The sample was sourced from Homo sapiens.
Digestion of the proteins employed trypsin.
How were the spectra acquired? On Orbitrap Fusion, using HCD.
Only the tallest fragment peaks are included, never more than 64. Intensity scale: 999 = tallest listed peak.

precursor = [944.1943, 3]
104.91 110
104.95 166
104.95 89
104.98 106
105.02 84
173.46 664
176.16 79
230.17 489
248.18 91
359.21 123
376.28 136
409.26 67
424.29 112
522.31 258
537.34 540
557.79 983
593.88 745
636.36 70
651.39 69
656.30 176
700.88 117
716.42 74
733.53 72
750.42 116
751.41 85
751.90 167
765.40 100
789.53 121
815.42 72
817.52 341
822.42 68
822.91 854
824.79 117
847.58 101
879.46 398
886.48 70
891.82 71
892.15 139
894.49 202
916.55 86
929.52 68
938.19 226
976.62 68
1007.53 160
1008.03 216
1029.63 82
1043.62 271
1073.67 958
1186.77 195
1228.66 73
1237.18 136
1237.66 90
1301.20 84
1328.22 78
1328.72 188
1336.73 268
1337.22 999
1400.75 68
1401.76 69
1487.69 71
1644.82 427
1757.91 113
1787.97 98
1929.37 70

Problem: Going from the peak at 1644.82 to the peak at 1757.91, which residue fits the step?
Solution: Spacing 113.09 -> leucine or isoleucine (L/I), residue mass 113.08.

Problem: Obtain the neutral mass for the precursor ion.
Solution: That works out to 2829.561 Da: (m/z − 1.00728) × 3.

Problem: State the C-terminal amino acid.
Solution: Lysine (K)

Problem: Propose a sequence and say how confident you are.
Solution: [+229.1629]-ETK[+229.1629]PEPMEEDLPENK[+229.1629]K[+229.1629] (prob. 0.99)

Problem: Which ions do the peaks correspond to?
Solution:
* 230.17 = whole tag
* 359.21 = b1
* 376.28 = y1
* 409.26 = b3 2+
* 424.29 = y3 2+
* 522.31 = b5 2+
* 537.34 = y5 2+
* 593.88 = y6 2+
* 636.36 = b7 2+
* 651.39 = y7 2+
* 700.88 = b8 2+
* 733.53 = y2
* 765.40 = b9 2+
* 789.53 = a3
* 817.52 = b3
* 822.91 = b10 2+
* 824.79 = y15 3+
* 847.58 = y3
* 879.46 = b11 2+
* 894.49 = y11 2+
* 938.19 = p-H2O 3+
* 976.62 = y4
* 1007.53 = y13 2+
* 1008.03 = y13 2+ isotope
* 1043.62 = b5
* 1073.67 = y5
* 1400.75 = b8
* 1401.76 = b8 isotope
* 1644.82 = b10
* 1757.91 = b11
* 1787.97 = y11